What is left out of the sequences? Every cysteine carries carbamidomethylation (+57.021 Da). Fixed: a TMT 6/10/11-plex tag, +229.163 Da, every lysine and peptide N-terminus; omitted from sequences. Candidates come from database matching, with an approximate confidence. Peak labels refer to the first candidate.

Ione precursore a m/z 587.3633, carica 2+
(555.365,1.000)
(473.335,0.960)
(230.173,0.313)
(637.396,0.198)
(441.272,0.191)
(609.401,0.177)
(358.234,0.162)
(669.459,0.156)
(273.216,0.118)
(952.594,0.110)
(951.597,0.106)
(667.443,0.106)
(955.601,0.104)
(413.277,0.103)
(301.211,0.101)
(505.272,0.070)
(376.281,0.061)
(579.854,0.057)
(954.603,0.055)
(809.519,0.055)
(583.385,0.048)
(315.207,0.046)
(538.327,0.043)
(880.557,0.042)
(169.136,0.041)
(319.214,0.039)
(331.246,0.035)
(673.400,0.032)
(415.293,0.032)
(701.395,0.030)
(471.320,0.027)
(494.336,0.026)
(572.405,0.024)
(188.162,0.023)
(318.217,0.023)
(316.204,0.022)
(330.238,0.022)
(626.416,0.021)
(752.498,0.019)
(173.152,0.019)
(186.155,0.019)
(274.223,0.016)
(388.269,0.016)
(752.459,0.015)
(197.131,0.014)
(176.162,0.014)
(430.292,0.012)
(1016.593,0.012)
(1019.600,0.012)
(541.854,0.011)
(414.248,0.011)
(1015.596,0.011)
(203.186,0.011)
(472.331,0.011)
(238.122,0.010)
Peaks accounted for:
m/z 169.14: int(PV-CO)
m/z 197.13: int(PV)
m/z 230.17: tag ion
m/z 273.22: a1
m/z 301.21: b1
m/z 330.24: a2
m/z 358.23: b2
m/z 376.28: y1
m/z 441.27: b3-CH4SO
m/z 473.34: y2
m/z 505.27: b3
m/z 538.33: b4-CH4SO
m/z 555.37: precursor-CH4SO^2+
m/z 572.41: y3
m/z 637.40: b5-CH4SO
m/z 669.46: y4
m/z 673.40: a5
m/z 701.40: b5
m/z 752.50: y5-CH4SO
m/z 809.52: y6-CH4SO
Peptide call: AGM(+15.99)PVPK (0.99)
Calculated mass: 1172.6993 Da; Backbone bonds with an ion: 6 of 6; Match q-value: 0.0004; Protein: Succinate--CoA ligase (ADP-forming) (Dhaf_3089, B8G051); Protein positions: 16-22; Neutral mass: 1172.712 Da

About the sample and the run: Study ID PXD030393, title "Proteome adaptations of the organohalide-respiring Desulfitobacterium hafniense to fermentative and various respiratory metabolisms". In terms of species, the sample is from Desulfitobacterium hafniense DCB-2. Conditions of this sample: strain: DCB-2; material: cells; extract: OFF-Gel peptide fraction; fraction: 12. The enzyme used for digestion was trypsin. Acquisition: HCD on Orbitrap Fusion Lumos.